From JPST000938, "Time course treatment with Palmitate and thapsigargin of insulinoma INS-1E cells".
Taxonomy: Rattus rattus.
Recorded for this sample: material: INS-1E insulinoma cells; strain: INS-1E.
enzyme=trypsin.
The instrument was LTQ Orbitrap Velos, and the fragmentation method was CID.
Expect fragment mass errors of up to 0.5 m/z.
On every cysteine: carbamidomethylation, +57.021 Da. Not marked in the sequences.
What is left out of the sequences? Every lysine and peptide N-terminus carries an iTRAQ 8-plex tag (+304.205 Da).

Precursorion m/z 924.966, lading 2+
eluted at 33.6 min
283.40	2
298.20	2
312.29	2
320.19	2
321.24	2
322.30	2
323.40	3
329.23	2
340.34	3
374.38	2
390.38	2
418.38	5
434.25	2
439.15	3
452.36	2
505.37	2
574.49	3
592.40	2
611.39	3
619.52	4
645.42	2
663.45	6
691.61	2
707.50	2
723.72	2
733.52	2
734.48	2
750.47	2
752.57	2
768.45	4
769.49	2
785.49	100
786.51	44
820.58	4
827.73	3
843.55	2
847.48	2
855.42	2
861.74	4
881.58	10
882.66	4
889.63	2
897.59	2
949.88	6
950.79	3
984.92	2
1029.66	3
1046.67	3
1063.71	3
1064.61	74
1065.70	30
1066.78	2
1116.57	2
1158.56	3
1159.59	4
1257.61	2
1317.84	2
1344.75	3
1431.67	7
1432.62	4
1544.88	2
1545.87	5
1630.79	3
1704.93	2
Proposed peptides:
1) LSSVEEDPGVNQDR (99%)
Elemental formula: C69[13C]7H125N22[15N]O30 | Theoretical neutral mass: 1847.9168 Da | Intensity explained: 71% | Bond coverage: 7 of 13 | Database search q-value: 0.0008 | Protein: 3-hydroxy-3-methylglutaryl-coenzyme A reductase (Hmgcr, P51639) | Protein positions: 382-395 | Precursor neutral mass: 1847.917 Da
Fragment assignments:
- y7, 785.49
- b7, 1064.61
- y7 M+1, 786.51
- b7 M+1, 1065.70
- y13, 1431.67
- a4, 663.45
- y13 M+1, 1432.62
- b5, 820.58
- y7-NH3, 768.45
- y10, 1158.56
- b3-H2O, 574.49
- b7-H2O, 1046.67
- y12, 1344.75
- y9, 1029.66
- b3, 592.40
- b10, 1317.84
- b4, 691.61
- y7-NH3 M+1, 769.49
- a1, 390.38
- b2, 505.37